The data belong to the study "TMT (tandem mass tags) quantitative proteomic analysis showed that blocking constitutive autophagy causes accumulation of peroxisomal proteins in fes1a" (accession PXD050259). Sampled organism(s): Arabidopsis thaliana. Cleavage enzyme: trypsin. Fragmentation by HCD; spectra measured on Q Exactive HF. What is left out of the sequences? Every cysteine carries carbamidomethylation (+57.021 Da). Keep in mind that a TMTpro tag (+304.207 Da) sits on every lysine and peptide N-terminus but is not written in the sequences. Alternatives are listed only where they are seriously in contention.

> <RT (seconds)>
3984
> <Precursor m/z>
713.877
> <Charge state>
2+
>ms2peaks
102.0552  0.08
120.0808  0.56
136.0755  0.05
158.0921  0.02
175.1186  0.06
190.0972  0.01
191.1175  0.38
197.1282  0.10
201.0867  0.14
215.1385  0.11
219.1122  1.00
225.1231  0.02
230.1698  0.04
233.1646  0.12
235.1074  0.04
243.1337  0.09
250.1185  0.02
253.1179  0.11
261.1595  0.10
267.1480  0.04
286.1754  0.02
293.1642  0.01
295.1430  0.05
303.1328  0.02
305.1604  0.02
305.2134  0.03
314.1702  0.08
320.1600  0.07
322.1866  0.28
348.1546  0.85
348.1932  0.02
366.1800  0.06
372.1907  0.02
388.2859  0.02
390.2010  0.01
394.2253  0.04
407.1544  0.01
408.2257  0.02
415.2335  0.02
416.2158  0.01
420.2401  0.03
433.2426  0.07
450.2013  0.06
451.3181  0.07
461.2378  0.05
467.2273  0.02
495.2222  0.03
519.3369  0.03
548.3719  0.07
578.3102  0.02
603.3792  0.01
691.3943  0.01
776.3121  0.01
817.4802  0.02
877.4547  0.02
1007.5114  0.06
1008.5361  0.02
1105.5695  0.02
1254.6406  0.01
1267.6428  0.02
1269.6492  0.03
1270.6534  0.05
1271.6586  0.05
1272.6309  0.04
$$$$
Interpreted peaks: 175.1186: y(1) | 322.1866: y(2) | 1007.5114: y(9) | 420.2401: b(1) | 578.3102: b(3) | 691.3943: b(4) | 877.4547: b(6) | 1105.5695: b(8) | 158.0921: y(1)-NH3 | 305.1604: y(2)-NH3 | 416.2158: y(7)-H2O++ | 102.0552: imm. E | 120.0808: imm. F | 305.2134: tag ion
Putative peptide: DGTIGELDFR
ID confidence: 99%
Other candidates: none
Modifications: only the fixed ones | Calculated mass: 1425.7424 Da | Matched intensity: 22% | Bond coverage: 6 of 9 | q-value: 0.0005 | Neutral mass: 1425.739 Da